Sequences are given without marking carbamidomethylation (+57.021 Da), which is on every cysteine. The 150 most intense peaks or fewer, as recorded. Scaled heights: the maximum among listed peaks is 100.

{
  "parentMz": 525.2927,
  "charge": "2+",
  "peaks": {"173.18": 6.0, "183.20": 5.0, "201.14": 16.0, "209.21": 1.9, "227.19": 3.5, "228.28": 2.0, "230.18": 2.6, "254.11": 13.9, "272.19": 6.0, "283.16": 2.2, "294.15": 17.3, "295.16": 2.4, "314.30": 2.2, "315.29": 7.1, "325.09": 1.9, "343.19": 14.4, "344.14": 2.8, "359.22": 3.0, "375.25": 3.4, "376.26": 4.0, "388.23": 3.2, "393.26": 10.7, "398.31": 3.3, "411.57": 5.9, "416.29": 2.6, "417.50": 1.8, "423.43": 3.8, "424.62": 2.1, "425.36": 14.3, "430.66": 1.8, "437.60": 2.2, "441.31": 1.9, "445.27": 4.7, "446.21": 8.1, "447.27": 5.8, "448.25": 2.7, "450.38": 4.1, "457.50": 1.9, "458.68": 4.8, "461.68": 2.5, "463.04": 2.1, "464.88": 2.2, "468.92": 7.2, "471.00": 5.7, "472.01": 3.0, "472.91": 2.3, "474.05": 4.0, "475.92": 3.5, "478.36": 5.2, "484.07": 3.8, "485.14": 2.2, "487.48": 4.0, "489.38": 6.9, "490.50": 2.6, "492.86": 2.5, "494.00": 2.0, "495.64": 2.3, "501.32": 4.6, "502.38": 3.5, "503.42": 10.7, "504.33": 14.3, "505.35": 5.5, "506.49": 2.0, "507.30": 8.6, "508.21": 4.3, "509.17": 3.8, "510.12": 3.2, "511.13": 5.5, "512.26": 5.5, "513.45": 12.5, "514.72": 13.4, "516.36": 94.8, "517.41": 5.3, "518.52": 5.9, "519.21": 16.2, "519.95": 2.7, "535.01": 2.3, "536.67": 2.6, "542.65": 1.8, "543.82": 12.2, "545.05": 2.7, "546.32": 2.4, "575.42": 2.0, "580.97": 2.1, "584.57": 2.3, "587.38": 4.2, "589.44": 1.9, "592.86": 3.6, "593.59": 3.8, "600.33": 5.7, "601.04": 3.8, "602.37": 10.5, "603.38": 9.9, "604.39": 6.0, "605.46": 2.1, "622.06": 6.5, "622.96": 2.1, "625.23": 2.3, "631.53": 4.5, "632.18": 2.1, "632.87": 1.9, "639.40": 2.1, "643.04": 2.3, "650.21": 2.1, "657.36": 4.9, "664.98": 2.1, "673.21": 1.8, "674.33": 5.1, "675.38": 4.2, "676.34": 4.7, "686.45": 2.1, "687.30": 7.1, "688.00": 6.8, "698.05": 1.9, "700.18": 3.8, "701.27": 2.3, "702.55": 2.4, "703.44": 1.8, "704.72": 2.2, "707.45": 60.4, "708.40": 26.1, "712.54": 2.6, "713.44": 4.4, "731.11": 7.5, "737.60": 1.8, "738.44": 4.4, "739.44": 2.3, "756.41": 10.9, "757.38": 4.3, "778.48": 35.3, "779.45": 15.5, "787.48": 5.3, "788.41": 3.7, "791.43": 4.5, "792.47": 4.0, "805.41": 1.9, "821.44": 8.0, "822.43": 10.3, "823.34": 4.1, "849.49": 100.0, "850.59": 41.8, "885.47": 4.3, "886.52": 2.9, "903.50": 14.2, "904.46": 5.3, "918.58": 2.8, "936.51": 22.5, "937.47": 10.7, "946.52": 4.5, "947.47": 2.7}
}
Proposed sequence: LSAAWQVFK, firm, 99%
Modifications: none; Calculated monoisotopic mass: 1048.5706 Da; Precursor mass error: +0.3 ppm; Bond coverage: 7 of 8; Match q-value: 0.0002; Residues the ladder does not order: W5-Q6
Assignments:
| m/z | ion |
|---|---|
| 173.18 | a2 |
| 183.20 | b2-H2O |
| 201.14 | b2 |
| 254.11 | b3-H2O |
| 272.19 | b3 |
| 294.15 | y2 |
| 343.19 | b4 |
| 376.26 | y3-NH3 |
| 393.26 | y3 |
| 425.36 | y7²⁺ |
| 504.33 | y4-NH3 |
| 505.35 | y4-NH3 M+1 |
| 516.36 | precursor-H2O²⁺ |
| 657.36 | b6 |
| 707.45 | y5 |
| 708.40 | y5 M+1 |
| 738.44 | b7-H2O |
| 756.41 | b7 |
| 757.38 | b7 M+1 |
| 778.48 | y6 |
| 779.45 | y6 M+1 |
| 849.49 | y7 |
| 850.59 | y7 M+1 |
| 885.47 | b8-H2O |
| 903.50 | b8 |
| 904.46 | b8 M+1 |
| 936.51 | y8 |
| 937.47 | y8 M+1 |

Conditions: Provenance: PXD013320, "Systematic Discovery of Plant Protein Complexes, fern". Origin (species): Ceratopteris richardii. Recorded for this sample: run type: fraction series; material: frond extract; extract: native extract, size exclusion chromatography. Proteolytic enzyme: trypsin. Tandem mass spectra were obtained on Orbitrap Fusion. Fragments were measured at unit resolution, so match them within 0.5 m/z.